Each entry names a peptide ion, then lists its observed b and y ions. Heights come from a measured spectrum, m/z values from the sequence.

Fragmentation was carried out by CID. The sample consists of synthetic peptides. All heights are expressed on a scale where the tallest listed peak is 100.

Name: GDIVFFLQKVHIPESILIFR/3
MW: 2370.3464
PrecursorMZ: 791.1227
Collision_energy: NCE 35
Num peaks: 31
286.1397 3 b3
385.2082 2 b4
435.2714 2 y3
487.7871 9 y8++
524.7949 2 b9++
532.2766 3 b5
544.3292 3 y9++
548.3555 3 y4
612.8586 5 y10++
642.8586 41 b11++
661.4396 3 y5
662.3928 2 y11++
679.3450 3 b6
699.4006 51 b12++
726.4403 5 y12++
747.9270 1 b13++
748.4716 9 y6
847.0116 8 y14++
877.5142 3 y7
912.5063 1 b16++
920.4876 20 b8
974.5670 100 y8
994.0800 29 y16++
1043.6143 8 y17++
1048.5826 2 b9
1087.6510 10 y9
1147.6510 15 b10
1224.7100 4 y10
1284.7100 3 b11
1323.7783 1 y11
1397.7939 3 b12

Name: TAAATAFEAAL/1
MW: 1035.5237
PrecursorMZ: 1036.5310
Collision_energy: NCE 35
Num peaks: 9
487.2511 2 b6
550.2871 2 y5
634.3195 5 b7
722.3719 4 y7
763.3621 15 b8
793.4091 4 y8
834.3992 55 b9
864.4462 2 y9
905.4363 100 b10

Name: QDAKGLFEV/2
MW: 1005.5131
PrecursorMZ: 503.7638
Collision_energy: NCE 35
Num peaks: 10
244.0928 15 b2
247.1288 23 y2
394.1973 46 y3
445.2243 100 b8++
564.3028 8 y5
613.3304 23 b6
692.3978 8 y6
760.3988 23 b7
763.4349 23 y7
889.4414 38 b8

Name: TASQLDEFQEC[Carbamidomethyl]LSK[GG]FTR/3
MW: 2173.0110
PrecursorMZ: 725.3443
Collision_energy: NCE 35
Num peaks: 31
260.1241 1 b3
276.1666 4 y2
333.1901 1 y4++
376.7061 4 y5++
388.1827 3 b4
423.2350 12 y3
433.2481 2 y6++
501.2667 8 b5
513.2635 6 y7++
577.7848 7 y8++
616.2937 4 b6
641.8141 4 y9++
665.3729 6 y4
715.3483 10 y10++
745.3363 3 b7
752.4050 16 y5
779.8696 10 y11++
837.3831 100 y12++
865.4890 5 y6
876.3989 2 b14++
892.4047 3 b8
893.9250 59 y13++
949.9331 7 b15++
957.9543 26 y14++
1000.4569 1 b16++
1001.4704 62 y15++
1020.4633 2 b9
1025.5197 5 y7
1036.9889 2 y16++
1154.5623 4 y8
1282.6208 1 y9

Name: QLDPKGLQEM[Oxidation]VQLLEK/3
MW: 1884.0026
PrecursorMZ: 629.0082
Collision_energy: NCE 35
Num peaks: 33
242.1499 3 b2
276.1554 9 y2
315.6947 2 y5++
357.1768 3 b3
365.2289 2 y6++
376.7187 2 b7++
389.2395 10 y3
438.7466 5 y7++
440.7480 1 b8++
454.2296 2 b4
502.3235 12 y4
503.2679 10 y8++
505.2693 3 b9++
567.2972 9 y9++
578.7870 6 b10++
582.3246 3 b5
630.3821 2 y5
639.3461 2 b6
652.3500 7 y11++
692.3505 6 b12++
716.3974 10 y12++
729.4505 20 y6
748.8925 4 b13++
752.4301 3 b7
764.9238 100 y13++
805.4346 10 b14++
822.4373 47 y14++
869.9558 7 b15++
876.4859 11 y7
878.9793 5 y15++
880.4887 2 b8
1005.5285 10 y8
1133.5870 1 y9

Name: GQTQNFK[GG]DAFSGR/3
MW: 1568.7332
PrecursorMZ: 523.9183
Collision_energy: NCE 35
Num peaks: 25
175.1190 3 y1
186.0873 5 b2
232.1404 3 y2
233.6241 3 y4++
269.1426 2 y5++
287.1350 3 b3
319.1725 16 y3
326.6561 2 y6++
415.1936 4 b4
447.7250 29 y7++
459.7250 9 b7++
466.2408 50 y4
529.2365 4 b5
537.2780 17 y5
552.7571 9 b9++
578.2807 18 y9++
626.2913 6 b10++
642.3100 19 y10++
652.3049 46 y6
669.8073 4 b11++
676.3049 7 b6
692.8339 100 y11++
698.3180 3 b12++
756.8631 2 y12++
918.4428 2 b7

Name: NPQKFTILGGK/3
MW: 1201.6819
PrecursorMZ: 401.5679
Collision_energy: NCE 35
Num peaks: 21
147.1128 2 y1
187.6235 11 y4++
204.1343 2 y2
244.1656 8 y5++
261.1557 75 y3
294.6894 19 y6++
308.1661 17 b5++
358.6899 27 b6++
368.2236 2 y7++
374.2398 100 y4
415.2320 27 b7++
468.2565 7 b4
471.7740 48 b8++
487.3239 26 y5
500.2847 5 b9++
528.7955 1 b10++
544.8268 16 y10++
588.3715 17 y6
615.3250 8 b5
716.3726 9 b6
829.4567 8 b7

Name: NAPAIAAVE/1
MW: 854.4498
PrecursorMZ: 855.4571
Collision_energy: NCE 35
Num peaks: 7
467.2613 6 b5
502.2871 3 y5
538.2984 9 b6
609.3355 26 b7
670.3770 31 y7
708.4039 100 b8
741.4141 3 y8

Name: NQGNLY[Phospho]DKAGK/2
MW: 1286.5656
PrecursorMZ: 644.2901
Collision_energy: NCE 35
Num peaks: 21
204.1343 5 y2
243.1088 20 b2
275.1714 10 y3
300.1302 5 b3
403.2664 21 y4
414.1732 6 b4
494.7286 7 y8++
518.2933 11 y5
523.2393 18 y9++
527.2573 18 b5
571.2373 1 b10++
587.2686 12 y10++
761.3229 53 y6
770.2869 4 b6
874.4070 30 y7
885.3138 23 b7
988.4500 23 y8
1013.4088 6 b8
1045.4714 100 y9
1084.4459 11 b9
1141.4674 10 b10

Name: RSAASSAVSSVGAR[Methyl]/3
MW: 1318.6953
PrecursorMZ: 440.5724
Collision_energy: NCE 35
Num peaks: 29
159.1002 2 y3++
189.1346 3 y1
244.1404 5 b2
252.1505 1 y5++
260.1717 10 y2
295.6665 11 y6++
316.1616 10 b7++
317.1932 100 y3
345.2007 7 y7++
365.6957 54 b8++
386.2146 3 b4
409.2118 47 b9++
416.2616 31 y4
424.2352 9 y9++
452.7278 8 b10++
467.7513 1 y10++
473.2467 1 b5
502.2620 67 b11++
503.2936 24 y5
530.7727 21 b12++
538.7884 3 y12++
560.2787 4 b6
566.2913 4 b13++
590.3256 30 y6
631.3158 20 b7
689.3940 6 y7
730.3842 7 b8
817.4163 1 b9
904.4483 1 b10

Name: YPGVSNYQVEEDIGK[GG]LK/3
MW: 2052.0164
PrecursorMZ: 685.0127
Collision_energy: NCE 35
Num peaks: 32
260.1969 5 y2
261.1234 2 b2
318.1448 1 b3
336.7238 6 y5++
417.2133 6 b4
458.7585 3 y7++
502.3347 15 y3
504.2453 2 b5
523.2798 6 y8++
559.3562 100 y4
572.8140 9 y9++
618.2882 10 b6
672.4403 24 y5
718.3750 2 y11++
775.3965 4 y12++
781.3515 13 b7
787.4672 34 y6
818.9125 14 y13++
868.4467 2 y14++
896.9574 13 y15++
897.4207 29 b15++
909.4101 43 b8
916.5098 33 y7
945.4838 12 y16++
953.9627 4 b16++
1008.4785 36 b9
1045.5524 23 y8
1137.5211 13 b10
1144.6208 7 y9
1266.5637 3 b11
1381.5907 20 b12
1494.6747 2 b13